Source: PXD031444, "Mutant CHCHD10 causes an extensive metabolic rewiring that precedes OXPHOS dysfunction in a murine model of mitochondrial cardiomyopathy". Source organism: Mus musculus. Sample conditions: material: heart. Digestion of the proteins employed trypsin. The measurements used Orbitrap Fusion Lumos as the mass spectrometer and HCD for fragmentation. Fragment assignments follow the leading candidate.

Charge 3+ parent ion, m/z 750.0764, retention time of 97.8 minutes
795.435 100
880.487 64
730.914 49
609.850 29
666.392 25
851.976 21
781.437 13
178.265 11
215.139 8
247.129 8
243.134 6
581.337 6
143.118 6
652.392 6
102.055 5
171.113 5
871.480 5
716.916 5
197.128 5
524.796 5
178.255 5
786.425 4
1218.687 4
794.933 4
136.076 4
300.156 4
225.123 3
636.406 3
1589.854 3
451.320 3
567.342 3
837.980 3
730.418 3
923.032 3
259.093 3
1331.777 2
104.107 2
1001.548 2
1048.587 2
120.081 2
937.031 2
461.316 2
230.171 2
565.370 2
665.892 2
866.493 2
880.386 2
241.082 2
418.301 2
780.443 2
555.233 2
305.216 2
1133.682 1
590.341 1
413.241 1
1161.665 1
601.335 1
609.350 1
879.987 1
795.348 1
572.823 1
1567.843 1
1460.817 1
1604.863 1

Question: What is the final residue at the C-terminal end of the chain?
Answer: Aspartate (D).

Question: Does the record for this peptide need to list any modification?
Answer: Yes, specifically a TMTpro tag on the N-terminus.

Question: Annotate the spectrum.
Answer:
102.06 → imm. E
120.08 → imm. F
143.12 → internal LG-CO
171.11 → internal LG
215.14 → internal LE-CO
225.12 → internal LE-H2O
241.08 → internal EE-H2O
243.13 → internal LE
247.13 → y2
259.09 → internal EE
300.16 → internal GLE
305.22 → intact tag
413.24 → internal LGLE
461.32 → b1
524.80 → b6^2
572.82 → b7-NH3^2
581.34 → b7^2
601.34 → b8-NH3^2
609.85 → b8^2
666.39 → b9^2
730.91 → b10^2
786.43 → b11-H2O^2
795.44 → b11^2
851.98 → b12^2
871.48 → b13-H2O^2
880.49 → b13^2
937.03 → b14^2
1001.55 → b15^2
1048.59 → b6
1133.68 → a7
1161.67 → b7
1218.69 → b8
1331.78 → b9
1460.82 → b10
1589.85 → b11

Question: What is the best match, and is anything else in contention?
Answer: (tmtpro)-RPFTQNLGLEELGIELD (high)

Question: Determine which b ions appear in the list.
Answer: b1, b6, b7, b8, b9, b10, b11, b12, b13, b14 and b15.

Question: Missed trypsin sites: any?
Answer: Missed cleavages: none.